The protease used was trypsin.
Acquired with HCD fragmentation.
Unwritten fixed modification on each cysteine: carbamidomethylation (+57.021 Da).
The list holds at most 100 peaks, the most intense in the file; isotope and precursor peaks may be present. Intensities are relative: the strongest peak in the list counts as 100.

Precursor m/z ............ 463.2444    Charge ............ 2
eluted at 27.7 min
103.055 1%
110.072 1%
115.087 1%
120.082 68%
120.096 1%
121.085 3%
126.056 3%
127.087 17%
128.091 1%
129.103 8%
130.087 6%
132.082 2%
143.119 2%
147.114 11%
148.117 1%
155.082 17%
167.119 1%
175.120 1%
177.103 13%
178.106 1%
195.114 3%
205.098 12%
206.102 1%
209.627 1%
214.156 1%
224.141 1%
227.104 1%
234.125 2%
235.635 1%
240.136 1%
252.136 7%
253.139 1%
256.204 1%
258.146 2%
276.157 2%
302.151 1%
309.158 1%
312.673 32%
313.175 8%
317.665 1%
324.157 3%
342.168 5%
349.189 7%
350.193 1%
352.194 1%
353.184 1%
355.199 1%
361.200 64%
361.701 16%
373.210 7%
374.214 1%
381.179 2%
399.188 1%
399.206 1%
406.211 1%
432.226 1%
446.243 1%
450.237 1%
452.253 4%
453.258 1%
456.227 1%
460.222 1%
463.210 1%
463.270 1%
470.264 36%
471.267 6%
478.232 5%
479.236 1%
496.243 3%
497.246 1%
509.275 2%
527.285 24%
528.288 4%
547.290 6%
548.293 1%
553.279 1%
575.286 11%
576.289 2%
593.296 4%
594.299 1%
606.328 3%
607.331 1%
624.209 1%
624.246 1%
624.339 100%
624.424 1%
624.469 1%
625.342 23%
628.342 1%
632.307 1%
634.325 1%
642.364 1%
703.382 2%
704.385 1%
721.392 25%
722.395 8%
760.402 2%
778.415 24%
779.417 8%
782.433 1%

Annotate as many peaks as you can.
120.082 [immonium F] | 121.085 [immonium F iso1] | 127.087 [internal-GP-CO] | 128.091 [internal-GP-CO iso1] | 129.103 [y1-H2O] | 130.087 [y1-NH3] | 147.114 [y1] | 148.117 [y1 iso1] | 155.082 [internal-GP] | 167.119 [internal-PP-CO] | 177.103 [a2] | 178.106 [a2 iso1] | 195.114 [internal-PP] | 205.098 [b2] | 206.102 [b2 iso1] | 227.104 [internal-PE] | 235.635 [y4^2] | 252.136 [internal-GPP] | 253.139 [internal-GPP iso1] | 258.146 [y2-H2O] | 276.157 [y2] | 302.151 [b3] | 309.158 [internal-GPPG] | 312.673 [y6^2] | 313.175 [y6^2 iso1] | 324.157 [internal-PPE] | 349.189 [internal-PPGP] | 350.193 [internal-PPGP iso1] | 352.194 [y7-H2O^2] | 355.199 [y3-H2O] | 361.200 [y7^2] | 361.701 [y7^2 iso1] | 373.210 [y3] | 374.214 [y3 iso1] | 381.179 [internal-GPPE] | 399.206 [b4] | 446.243 [internal-PPGPP] | 452.253 [y4-H2O] | 453.258 [y4-H2O iso1] | 456.227 [b5] | 470.264 [y4] | 471.267 [y4 iso1] | 478.232 [internal-PGPPE] | 479.236 [internal-PGPPE iso1] | 509.275 [y5-H2O] | 527.285 [y5] | 528.288 [y5 iso1] | 553.279 [b6] | 575.286 [internal-PPGPPE] | 576.289 [internal-PPGPPE iso1] | 606.328 [y6-H2O] | 607.331 [y6-H2O iso1] | 624.339 [y6] | 625.342 [y6 iso1] | 703.382 [y7-H2O] | 704.385 [y7-H2O iso1] | 721.392 [y7] | 722.395 [y7 iso1] | 760.402 [y8-H2O] | 778.415 [y8] | 779.417 [y8 iso1]

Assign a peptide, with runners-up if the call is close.
FGPPGPPEK [99%]